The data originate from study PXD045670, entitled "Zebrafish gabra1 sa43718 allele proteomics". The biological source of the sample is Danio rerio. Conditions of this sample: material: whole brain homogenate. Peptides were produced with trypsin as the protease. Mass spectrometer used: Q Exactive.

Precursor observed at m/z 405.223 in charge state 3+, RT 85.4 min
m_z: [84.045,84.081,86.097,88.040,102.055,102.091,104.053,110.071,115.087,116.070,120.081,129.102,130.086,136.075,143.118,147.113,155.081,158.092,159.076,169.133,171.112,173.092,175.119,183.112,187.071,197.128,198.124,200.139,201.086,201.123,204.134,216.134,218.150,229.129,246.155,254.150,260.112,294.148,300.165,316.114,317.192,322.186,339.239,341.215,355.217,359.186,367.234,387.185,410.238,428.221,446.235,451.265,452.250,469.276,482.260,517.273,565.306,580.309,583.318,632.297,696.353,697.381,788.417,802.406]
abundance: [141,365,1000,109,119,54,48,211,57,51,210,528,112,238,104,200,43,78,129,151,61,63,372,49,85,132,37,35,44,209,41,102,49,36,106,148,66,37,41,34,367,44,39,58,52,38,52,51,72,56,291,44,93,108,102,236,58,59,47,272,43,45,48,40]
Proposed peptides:
1. SKPVGIDAEAAR [firm]
Modified residues: none | Elemental formula: C51H88N16O18 | Theoretical neutral mass: 1212.6463 Da | Matched intensity: 64% | Bonds covered: 9 of 11 | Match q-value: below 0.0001 | From protein: FXYD domain containing ion transport regulator 6 like isoform X1 (fxyd6l, A0AC58HH25) | Location: 87-98 | Protein's organism: Danio rerio | Stretches of unproven order: S1-K2, P3-V4
Matched peaks: y1 at 175.119; y2 at 246.155; y3 at 317.192; y4 at 446.235; y5 at 517.273; y6 at 632.297; y8 at 802.406; b2 at 216.134; b5 at 469.276; b7 at 697.381; y1-NH3 at 158.092; y2-NH3 at 229.129; y3-NH3 at 300.165; y4-H2O at 428.221; b2-H2O at 198.124; b5-H2O at 451.265; b5-NH3 at 452.250; int. GI-CO at 143.118; int. DA-CO at 159.076; int. PV-CO at 169.133; int. GI at 171.112; int. AE-CO at 173.092; int. DA at 187.071; int. PV at 197.128; int. AE at 201.086; int. PVG at 254.150; int. DAE at 316.114; int. PVGI at 367.234; int. PVGID at 482.260; immonium E-H2O at 84.045; immonium K-NH3 at 84.081; immonium L/I at 86.097; immonium D at 88.040; immonium E at 102.055